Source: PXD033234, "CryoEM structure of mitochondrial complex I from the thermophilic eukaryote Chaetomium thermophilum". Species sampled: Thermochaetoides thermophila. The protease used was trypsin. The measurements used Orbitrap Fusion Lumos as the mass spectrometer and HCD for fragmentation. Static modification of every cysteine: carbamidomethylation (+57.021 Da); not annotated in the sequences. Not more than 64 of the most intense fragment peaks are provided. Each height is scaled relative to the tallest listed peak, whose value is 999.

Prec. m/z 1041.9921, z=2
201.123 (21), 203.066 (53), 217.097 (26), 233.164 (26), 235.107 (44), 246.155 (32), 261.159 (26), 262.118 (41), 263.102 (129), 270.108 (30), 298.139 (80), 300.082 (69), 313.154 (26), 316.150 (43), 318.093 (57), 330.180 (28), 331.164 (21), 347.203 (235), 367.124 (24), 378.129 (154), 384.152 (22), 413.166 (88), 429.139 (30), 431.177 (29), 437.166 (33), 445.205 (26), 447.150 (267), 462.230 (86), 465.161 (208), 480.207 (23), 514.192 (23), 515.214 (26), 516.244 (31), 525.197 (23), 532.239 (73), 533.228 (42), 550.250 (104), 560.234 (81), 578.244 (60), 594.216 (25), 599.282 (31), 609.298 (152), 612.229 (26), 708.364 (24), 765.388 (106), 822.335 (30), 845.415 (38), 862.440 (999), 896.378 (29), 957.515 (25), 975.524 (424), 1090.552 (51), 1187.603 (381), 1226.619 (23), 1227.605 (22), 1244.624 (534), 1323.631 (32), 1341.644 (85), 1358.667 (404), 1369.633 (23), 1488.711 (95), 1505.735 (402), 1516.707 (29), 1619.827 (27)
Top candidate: FDDSIFNGPDLPGVFDTAR (confidence 0.99)
PTMs: none; Chemical formula: C94H135N23O31; Error: +0.1 ppm; Explained intensity: 90%; Backbone bonds with an ion: 16 of 18; Organism: Chaetomium thermophilum
What each peak is:
201.123 21 SI internal
203.066 53 DS internal
217.097 26 ?
233.164 26 IF-CO internal
235.107 44 a2
246.155 32 y2
261.159 26 IF internal
262.118 41 FN internal
263.102 129 b2
270.108 30 GPD internal
298.139 80 DSI-H2O internal
300.082 69 DDS-H2O internal
313.154 26 ?
316.150 43 DSI internal
318.093 57 DDS internal
330.180 28 y3-NH3
331.164 21 ?
347.203 235 y3
367.124 24 ?
378.129 154 b3
384.152 22 NGPD internal
413.166 88 ?
429.139 30 ?
431.177 29 DDSI internal
437.166 33 a4
445.205 26 y4-NH3
447.150 267 b4-H2O
462.230 86 y4
465.161 208 b4
480.207 23 ?
514.192 23 ?
515.214 26 ?
516.244 31 PGVFD internal
525.197 23 ?
532.239 73 ?
533.228 42 ?
550.250 104 a5
560.234 81 b5-H2O
578.244 60 b5
594.216 25 ?
599.282 31 ?
609.298 152 y5
612.229 26 ?
708.364 24 y6
765.388 106 y7
822.335 30 b7-NH3
845.415 38 y8-NH3
862.440 999 y8
896.378 29 b8
957.515 25 y9-H2O
975.524 424 y9
1090.552 51 y10
1187.603 381 y11
1226.619 23 y12-H2O
1227.605 22 y12-NH3
1244.624 534 y12
1323.631 32 ?
1341.644 85 y13-NH3
1358.667 404 y13
1369.633 23 ?
1488.711 95 y14-NH3
1505.735 402 y14
1516.707 29 ?
1619.827 27 ?